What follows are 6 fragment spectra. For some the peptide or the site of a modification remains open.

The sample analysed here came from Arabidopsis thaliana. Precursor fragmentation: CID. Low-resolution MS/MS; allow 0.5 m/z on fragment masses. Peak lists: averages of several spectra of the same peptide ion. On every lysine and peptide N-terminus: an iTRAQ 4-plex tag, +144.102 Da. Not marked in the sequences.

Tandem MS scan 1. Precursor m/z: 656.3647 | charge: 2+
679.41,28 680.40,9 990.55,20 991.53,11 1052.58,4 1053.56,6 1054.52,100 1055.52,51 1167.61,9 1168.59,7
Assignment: IPYDM[Oxidation]QLK (90%)
Bonds covered: 2 of 7
Assigned peaks:
679.41,28 [y4] 680.40,9 [y4 M+1] 990.55,20 [n/a] 991.53,11 [n/a] 1052.58,4 [n/a] 1053.56,6 [n/a] 1054.52,100 [y7] 1055.52,51 [y7 M+1] 1167.61,9 [n/a] 1168.59,7 [n/a]

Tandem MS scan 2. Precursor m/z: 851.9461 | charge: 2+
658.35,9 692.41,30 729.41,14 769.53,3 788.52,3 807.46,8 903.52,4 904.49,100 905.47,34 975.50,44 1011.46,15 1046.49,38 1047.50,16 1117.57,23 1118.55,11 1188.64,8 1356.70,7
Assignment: DSPAAAAAPDGATATK (99%)
Bonds covered: 8 of 15
Assigned peaks:
658.35,9 [n/a] 692.41,30 [y6] 729.41,14 [n/a] 769.53,3 [n/a] 788.52,3 [n/a] 807.46,8 [y7] 903.52,4 [n/a] 904.49,100 [y8] 905.47,34 [y8 M+1] 975.50,44 [y9] 1011.46,15 [b10] 1046.49,38 [y10] 1047.50,16 [y10 M+1] 1117.57,23 [y11] 1118.55,11 [y11 M+1] 1188.64,8 [y12] 1356.70,7 [y14]

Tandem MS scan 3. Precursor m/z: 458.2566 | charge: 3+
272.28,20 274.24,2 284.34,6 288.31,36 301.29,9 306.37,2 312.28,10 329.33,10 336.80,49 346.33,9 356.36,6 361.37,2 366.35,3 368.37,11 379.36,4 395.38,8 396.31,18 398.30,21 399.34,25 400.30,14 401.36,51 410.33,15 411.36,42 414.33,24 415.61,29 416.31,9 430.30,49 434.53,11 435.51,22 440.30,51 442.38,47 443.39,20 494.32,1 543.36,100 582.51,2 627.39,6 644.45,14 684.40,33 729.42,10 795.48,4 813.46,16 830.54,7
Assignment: DLAVEGNEIIR (90%)
Bonds covered: 5 of 10
Assigned peaks:
272.28,20 [n/a] 274.24,2 [n/a] 284.34,6 [n/a] 288.31,36 [y2] 301.29,9 [n/a] 306.37,2 [n/a] 312.28,10 [n/a] 329.33,10 [n/a] 336.80,49 [b5++] 346.33,9 [n/a] 356.36,6 [n/a] 361.37,2 [n/a] 366.35,3 [n/a] 368.37,11 [n/a] 379.36,4 [n/a] 395.38,8 [n/a] 396.31,18 [n/a] 398.30,21 [n/a] 399.34,25 [n/a] 400.30,14 [n/a] 401.36,51 [y3] 410.33,15 [n/a] 411.36,42 [n/a] 414.33,24 [n/a] 415.61,29 [y7++] 416.31,9 [n/a] 430.30,49 [n/a] 434.53,11 [n/a] 435.51,22 [n/a] 440.30,51 [n/a] 442.38,47 [n/a] 443.39,20 [n/a] 494.32,1 [n/a] 543.36,100 [b4 or b9++] 582.51,2 [n/a] 627.39,6 [y5-NH3] 644.45,14 [y5] 684.40,33 [n/a] 729.42,10 [b6] 795.48,4 [n/a] 813.46,16 [n/a] 830.54,7 [y7]

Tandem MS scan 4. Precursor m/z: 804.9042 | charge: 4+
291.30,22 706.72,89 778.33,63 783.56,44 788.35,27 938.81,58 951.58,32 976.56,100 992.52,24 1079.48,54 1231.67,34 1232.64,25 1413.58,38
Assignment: EFEVEEDGFADVAPPKEQSFSADLK (60%)
Assigned peaks:
291.30,22 [y1] 706.72,89 [b11++] 778.33,63 [b5] 783.56,44 [n/a] 788.35,27 [n/a] 938.81,58 [n/a] 951.58,32 [y15-H2O++] 976.56,100 [n/a] 992.52,24 [n/a] 1079.48,54 [b8] 1231.67,34 [n/a] 1232.64,25 [n/a] 1413.58,38 [n/a]

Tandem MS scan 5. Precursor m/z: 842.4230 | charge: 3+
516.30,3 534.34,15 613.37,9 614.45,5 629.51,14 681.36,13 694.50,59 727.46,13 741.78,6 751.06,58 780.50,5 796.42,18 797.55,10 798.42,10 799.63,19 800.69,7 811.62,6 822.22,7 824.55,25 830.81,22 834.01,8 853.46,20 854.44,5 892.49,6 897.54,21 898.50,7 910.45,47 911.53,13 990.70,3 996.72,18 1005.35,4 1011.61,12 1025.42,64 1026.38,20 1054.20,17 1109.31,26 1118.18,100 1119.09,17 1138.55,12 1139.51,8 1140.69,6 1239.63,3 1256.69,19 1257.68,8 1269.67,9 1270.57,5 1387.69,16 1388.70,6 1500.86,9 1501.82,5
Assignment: GLAGGLNGLNSSAMIDGGDFDGAK (99%)
Bonds covered: 14 of 23
Assigned peaks:
516.30,3 [y4-H2O] 534.34,15 [y4] 613.37,9 [b6] 614.45,5 [b6 M+1] 629.51,14 [n/a] 681.36,13 [y5] 694.50,59 [b14++] 727.46,13 [b7] 741.78,6 [n/a] 751.06,58 [b15++] 780.50,5 [n/a] 796.42,18 [y6] 797.55,10 [y6 M+1] 798.42,10 [n/a] 799.63,19 [b16-H2O++] 800.69,7 [n/a] 811.62,6 [n/a] 822.22,7 [n/a] 824.55,25 [n/a] 830.81,22 [n/a] 834.01,8 [n/a] 853.46,20 [y7] 854.44,5 [y7 M+1] 892.49,6 [y8-H2O] 897.54,21 [b9] 898.50,7 [b9 M+1] 910.45,47 [y8] 911.53,13 [y8 M+1] 990.70,3 [n/a] 996.72,18 [b20++] 1005.35,4 [n/a] 1011.61,12 [b10] 1025.42,64 [y9] 1026.38,20 [y9 M+1] 1054.20,17 [b21++] 1109.31,26 [b23-H2O++] 1118.18,100 [b23++] 1119.09,17 [n/a] 1138.55,12 [y10] 1139.51,8 [y10 M+1] 1140.69,6 [n/a] 1239.63,3 [b13-NH3] 1256.69,19 [b13] 1257.68,8 [b13 M+1] 1269.67,9 [y11] 1270.57,5 [y11 M+1] 1387.69,16 [b14] 1388.70,6 [b14 M+1] 1500.86,9 [b15] 1501.82,5 [b15 M+1]

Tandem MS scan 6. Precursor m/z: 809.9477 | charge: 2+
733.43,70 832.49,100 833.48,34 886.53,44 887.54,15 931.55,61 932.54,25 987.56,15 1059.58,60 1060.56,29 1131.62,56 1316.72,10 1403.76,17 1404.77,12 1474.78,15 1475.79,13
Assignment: ASSVAQVVTSLQER (99%)
Bonds covered: 7 of 13
Assigned peaks:
733.43,70 [y6] 832.49,100 [y7] 833.48,34 [y7 M+1] 886.53,44 [b8] 887.54,15 [b8 M+1] 931.55,61 [y8] 932.54,25 [y8 M+1] 987.56,15 [b9] 1059.58,60 [y9] 1060.56,29 [y9 M+1] 1131.62,56 [n/a] 1316.72,10 [y12] 1403.76,17 [y13] 1404.77,12 [y13 M+1] 1474.78,15 [n/a] 1475.79,13 [n/a]